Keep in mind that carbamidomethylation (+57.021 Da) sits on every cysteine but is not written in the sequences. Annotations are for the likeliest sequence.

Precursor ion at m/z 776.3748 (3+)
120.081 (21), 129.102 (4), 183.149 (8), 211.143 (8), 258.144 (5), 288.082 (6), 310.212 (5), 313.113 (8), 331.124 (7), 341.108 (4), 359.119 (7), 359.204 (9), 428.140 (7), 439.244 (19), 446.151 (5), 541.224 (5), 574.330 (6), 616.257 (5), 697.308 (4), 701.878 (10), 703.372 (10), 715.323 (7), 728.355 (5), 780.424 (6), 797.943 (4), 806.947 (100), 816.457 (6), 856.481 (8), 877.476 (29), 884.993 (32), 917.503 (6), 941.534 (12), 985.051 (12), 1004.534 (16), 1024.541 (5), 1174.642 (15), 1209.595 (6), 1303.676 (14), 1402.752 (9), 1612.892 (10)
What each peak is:
780.424	y8+
877.476	y9+
439.244	y9++
1024.541	y10+
728.355	b8+
129.102	y1-H2O+
258.144	y3-NH3+
313.113	b4-NH3+
428.140	b5-NH3+
541.224	b6-NH3+
120.081	Imm-F
First choice: ASGNDIVAPYADEFPGSTFIAGK
Estimated probability: 60%
Competing matches: none of these (40%)
Neutral mass: 2326.103 Da

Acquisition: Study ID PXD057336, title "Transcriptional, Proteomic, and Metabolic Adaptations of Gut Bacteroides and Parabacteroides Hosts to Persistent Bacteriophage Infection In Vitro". Peptides were generated by digestion with trypsin. MS2 spectra: HCD, acquired on Orbitrap Exploris 480.